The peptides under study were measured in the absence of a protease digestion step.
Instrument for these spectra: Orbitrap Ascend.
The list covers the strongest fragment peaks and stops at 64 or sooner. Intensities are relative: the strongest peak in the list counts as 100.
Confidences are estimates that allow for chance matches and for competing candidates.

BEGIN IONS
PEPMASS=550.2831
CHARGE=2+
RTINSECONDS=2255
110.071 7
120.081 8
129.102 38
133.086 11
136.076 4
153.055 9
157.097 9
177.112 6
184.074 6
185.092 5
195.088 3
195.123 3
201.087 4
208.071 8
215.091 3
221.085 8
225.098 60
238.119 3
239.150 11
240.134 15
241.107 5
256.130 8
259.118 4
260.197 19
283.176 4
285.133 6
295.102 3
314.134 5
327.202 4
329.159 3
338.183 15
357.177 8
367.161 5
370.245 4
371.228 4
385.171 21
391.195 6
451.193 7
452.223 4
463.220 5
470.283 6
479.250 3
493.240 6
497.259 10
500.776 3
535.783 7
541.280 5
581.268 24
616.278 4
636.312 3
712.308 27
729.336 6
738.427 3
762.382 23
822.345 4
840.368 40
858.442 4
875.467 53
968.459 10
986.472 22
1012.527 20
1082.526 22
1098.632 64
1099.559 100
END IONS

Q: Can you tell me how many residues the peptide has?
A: Its length is 9 residues.

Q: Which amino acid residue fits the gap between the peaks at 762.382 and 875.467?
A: Gap: 113.085 | Match: leucine or isoleucine (L/I) | Residue mass: 113.084

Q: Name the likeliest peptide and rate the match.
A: SHINEMQKI [0.99]

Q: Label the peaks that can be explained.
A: 110.071 is imm. H, 225.098 is b2, 260.197 is y2, 338.183 is b3, 357.177 is int. INE, 370.245 is y3-H2O, 371.228 is y3-NH3, 452.223 is b4, 541.280 is p-H2O++, 581.268 is b5, 712.308 is b6, 762.382 is y6, 840.368 is b7, 858.442 is y7-NH3, 875.467 is y7, 968.459 is b8, 1012.527 is y8, 1099.559 is p

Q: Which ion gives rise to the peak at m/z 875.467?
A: m/z 875.467 is y7: the last 7 residues (INEMQKI), charge 1+.